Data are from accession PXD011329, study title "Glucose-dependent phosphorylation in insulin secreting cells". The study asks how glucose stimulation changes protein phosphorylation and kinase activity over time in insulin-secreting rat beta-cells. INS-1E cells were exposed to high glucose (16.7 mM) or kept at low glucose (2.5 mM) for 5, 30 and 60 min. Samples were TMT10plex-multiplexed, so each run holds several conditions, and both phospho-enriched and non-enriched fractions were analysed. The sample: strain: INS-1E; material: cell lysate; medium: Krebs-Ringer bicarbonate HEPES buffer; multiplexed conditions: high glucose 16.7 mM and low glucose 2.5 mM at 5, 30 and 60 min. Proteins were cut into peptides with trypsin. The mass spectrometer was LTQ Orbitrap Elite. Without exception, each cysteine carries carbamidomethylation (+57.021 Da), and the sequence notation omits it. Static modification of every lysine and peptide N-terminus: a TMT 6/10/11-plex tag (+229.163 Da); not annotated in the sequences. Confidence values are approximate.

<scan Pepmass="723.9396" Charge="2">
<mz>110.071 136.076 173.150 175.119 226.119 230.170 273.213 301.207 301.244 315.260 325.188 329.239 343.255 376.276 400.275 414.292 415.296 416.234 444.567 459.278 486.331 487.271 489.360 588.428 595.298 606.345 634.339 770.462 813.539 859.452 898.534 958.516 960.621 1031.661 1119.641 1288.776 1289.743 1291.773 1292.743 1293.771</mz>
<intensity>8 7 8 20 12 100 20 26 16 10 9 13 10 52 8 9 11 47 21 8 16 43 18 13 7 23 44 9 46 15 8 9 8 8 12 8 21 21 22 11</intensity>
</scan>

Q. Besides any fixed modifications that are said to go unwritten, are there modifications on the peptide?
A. Negative.

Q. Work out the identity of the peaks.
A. PQ internal (226.12) | intact tag (230.17) | a1 (273.21) | b1 (301.21) | PQV internal (325.19) | y1 (376.28) | b2 (416.23) | a3 (459.28) | b3 (487.27) | y2 (489.36) | y3 (588.43) | a4 (606.35) | b4 (634.34) | y5 (813.54) | b6 (859.45) | b7 (958.52)

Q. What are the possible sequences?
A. ADAFPQVLK (prob. 99%)